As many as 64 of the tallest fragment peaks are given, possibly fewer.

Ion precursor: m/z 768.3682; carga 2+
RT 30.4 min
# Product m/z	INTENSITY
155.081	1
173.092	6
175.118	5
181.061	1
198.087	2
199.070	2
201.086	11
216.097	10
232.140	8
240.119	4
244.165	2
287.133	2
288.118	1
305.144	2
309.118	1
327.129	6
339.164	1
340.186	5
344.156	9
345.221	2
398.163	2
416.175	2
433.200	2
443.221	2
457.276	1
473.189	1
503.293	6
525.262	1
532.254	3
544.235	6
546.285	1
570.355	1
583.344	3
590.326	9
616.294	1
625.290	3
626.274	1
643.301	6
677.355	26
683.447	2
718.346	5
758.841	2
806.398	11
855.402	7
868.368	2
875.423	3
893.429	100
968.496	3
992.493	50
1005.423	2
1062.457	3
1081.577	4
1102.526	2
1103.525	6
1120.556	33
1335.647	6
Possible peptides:
* AESQQVSESSGTIGR | high
Modifications: none; Theoretical neutral mass: 1534.7223 Da; Error: -0.3 ppm; Explained intensity: 82%; Backbone bonds with an ion: 12 of 14; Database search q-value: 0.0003; Observed mass: 1534.722 Da; Order not shown by the fragments: A1-E2, G11-T12
Fragment ions:
a2 173.092
y1 175.118
internal-SQ-18 198.087
b2 201.086
internal-SQ 216.097
y2 232.140
b3 288.118
internal-SQQ 344.156
y3 345.221
b4-18 398.163
b4 416.175
internal-SQQV 443.221
y5 503.293
b5 544.235
y6 590.326
y12-17^2+ 616.294
b6-18 625.290
b6-17 626.274
b6 643.301
y7 677.355
y8 806.398
y9-18 875.423
y9 893.429
y10 992.493
y11-17 1103.525
y11 1120.556
y13 1335.647

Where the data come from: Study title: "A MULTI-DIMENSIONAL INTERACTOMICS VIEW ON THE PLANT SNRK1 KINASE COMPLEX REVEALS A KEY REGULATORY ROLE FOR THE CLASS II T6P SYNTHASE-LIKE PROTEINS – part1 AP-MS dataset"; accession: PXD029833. Taxonomy: Arabidopsis thaliana. The digestion used trypsin.